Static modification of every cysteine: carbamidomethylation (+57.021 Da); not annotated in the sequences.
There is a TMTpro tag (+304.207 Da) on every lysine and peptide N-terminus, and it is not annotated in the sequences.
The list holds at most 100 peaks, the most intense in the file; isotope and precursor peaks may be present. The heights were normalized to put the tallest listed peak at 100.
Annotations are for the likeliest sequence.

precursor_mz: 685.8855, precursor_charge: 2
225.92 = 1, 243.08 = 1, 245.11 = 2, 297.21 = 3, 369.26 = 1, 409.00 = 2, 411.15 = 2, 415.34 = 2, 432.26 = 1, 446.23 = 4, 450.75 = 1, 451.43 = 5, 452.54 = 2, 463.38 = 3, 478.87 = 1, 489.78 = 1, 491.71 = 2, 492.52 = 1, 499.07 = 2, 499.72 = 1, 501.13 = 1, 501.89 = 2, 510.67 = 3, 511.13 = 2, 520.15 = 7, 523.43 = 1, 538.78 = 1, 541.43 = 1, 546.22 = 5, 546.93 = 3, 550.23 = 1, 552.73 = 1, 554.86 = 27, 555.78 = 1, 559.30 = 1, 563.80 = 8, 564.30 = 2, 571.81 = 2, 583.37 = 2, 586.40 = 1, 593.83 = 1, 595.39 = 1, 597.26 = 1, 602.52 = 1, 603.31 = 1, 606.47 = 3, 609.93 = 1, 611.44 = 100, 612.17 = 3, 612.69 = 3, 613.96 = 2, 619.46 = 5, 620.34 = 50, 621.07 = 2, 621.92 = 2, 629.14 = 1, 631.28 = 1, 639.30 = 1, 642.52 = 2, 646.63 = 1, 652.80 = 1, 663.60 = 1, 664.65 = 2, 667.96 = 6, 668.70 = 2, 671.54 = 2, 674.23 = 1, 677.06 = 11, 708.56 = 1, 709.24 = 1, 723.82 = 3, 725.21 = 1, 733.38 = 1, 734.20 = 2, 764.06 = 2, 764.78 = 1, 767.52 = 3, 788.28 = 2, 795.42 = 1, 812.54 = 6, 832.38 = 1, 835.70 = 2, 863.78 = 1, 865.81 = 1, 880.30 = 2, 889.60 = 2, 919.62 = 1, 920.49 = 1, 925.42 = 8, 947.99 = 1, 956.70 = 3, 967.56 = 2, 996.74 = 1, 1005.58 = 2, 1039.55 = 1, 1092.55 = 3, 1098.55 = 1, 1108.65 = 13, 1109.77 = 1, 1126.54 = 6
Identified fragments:
y5	446.23
b4	812.54
b5 +I	925.42
b8 +GGS	1126.54
b8-H2O	1108.65
precursor-H2O 2+	677.06
b8-H2O iso1	1109.77
Proposed peptides:
- FSSWIGGSIL, probability 0.85
Elemental formula: C59[13C]7H100N12[15N]2O17
Intensity explained: 12%
Bonds covered: 3 of 9
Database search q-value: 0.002
Organism: Mus musculus
Precursor neutral mass: 1369.756 Da
Cleavage: one end was not made by the enzyme
Residues the ladder does not order: F1-W4, G6-S8

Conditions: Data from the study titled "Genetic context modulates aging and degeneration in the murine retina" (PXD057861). This sample is of Mus musculus origin. Half retinas extracted in methanol:acetonitrile:water, protein pellets resolubilized, reduced, alkylated, trypsin digested, C18 cleaned, TMTpro 16-plex labelled with pooled carrier; nanoLC 180 min on Orbitrap Eclipse with FAIMS, SPS MS3 real-time search, positive mode. Sample details: material: retina; mixed conditions: nine mouse strains at 4, 12 and 18 months, both sexes, plus pooled carrier channel. Enzymatic digestion was performed using trypsin. Measured on Orbitrap Eclipse (CID). Fragments were measured at unit resolution, so match them within 0.5 m/z.